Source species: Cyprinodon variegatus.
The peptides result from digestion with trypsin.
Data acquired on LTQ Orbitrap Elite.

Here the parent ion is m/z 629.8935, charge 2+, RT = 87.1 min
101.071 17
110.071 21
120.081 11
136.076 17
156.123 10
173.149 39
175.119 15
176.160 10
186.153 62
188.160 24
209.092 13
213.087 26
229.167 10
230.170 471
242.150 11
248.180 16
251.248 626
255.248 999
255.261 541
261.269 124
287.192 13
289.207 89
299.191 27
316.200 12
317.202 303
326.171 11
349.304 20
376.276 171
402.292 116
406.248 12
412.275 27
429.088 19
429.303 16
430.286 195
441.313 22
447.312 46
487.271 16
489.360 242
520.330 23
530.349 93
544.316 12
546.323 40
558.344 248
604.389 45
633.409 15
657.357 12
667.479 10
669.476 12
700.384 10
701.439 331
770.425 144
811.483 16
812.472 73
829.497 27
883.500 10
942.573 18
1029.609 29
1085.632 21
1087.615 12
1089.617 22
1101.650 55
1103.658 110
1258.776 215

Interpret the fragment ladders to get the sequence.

Precursor at m/z 629.8935 and 2+, hence neutral mass 1257.772 Da.

Start at 19.018 (water plus a proton) and follow the y series from the C-terminus:
y1 376.276: +357.258 = K(+229.16)
y2 489.360: +113.084 = L/I
y3 604.389: +115.029 = D
y4 701.439: +97.050 = P
y5 829.497: +128.058 = Q
y6 942.573: +113.076 = L/I
Delta (MH+ - last y): 316.21 = S with the terminal +229.16

Series: b; read from: N-terminus; start: a proton (1.007):
b1 317.202: +316.195 = S with the terminal +229.16
b2 430.286: +113.084 = L/I
b3 558.344: +128.058 = Q
b5 770.425: +212.081 = a gap that could be D + P
b6 883.500: +113.075 = L/I
From: last b ion; to: whole peptide (MH+ - H2O); difference: 357.27 = K(+229.16)

This spectrum was matched to [TMT6plex]-SIQPDLK[TMT6plex], which has a computed mass of 1257.770 Da. The mass differences alone cannot distinguish L from I.

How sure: 0.99
Fragment annotation: 101.071 [imm. Q] | 230.170 [whole tag] | 289.207 [a1] | 317.202 [b1] | 326.171 [internal-PDL] | 376.276 [y1] | 402.292 [a2] | 406.248 [y5-H2O^2] | 412.275 [b2-H2O] | 430.286 [b2] | 489.360 [y2] | 530.349 [a3] | 558.344 [b3] | 604.389 [y3] | 701.439 [y4] | 770.425 [b5] | 811.483 [y5-H2O] | 812.472 [y5-NH3] | 829.497 [y5] | 883.500 [b6] | 942.573 [y6] | 1258.776 [precursor]